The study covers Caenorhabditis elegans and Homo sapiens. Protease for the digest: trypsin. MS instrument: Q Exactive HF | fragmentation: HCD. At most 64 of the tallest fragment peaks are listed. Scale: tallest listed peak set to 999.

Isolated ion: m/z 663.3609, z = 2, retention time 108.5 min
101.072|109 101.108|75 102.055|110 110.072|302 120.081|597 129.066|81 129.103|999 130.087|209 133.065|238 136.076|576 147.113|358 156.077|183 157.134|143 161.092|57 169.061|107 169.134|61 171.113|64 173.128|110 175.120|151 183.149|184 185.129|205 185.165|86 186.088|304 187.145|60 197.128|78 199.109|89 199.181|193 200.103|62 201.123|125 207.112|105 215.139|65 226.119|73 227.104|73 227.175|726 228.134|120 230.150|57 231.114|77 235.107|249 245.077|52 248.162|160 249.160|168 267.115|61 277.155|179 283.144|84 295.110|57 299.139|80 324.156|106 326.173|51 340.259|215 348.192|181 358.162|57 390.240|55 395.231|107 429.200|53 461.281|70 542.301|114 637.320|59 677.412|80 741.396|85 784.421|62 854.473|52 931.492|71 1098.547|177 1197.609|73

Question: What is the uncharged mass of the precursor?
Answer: 1324.707 Da [(m/z − 1.00728) × 2].

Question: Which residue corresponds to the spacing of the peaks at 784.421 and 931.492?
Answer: The observed gap, 147.071, agrees with the residue mass of phenylalanine (F), 147.068.

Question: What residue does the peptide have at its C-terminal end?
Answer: It is lysine (K).

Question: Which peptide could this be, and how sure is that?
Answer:
#1 KVDELAQFFTK	99%

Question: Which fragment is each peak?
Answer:
101.072,Q immonium
101.108,a1
102.055,E immonium
120.081,F immonium
129.103,y1-H2O
130.087,y1-NH3
147.113,y1
230.150,y2-H2O
248.162,y2
326.173,b3-NH3
358.162,int DEL
395.231,y3
429.200,int DELA
542.301,y4
741.396,y6
784.421,b7
854.473,y7
931.492,b8
1098.547,y9
1197.609,y10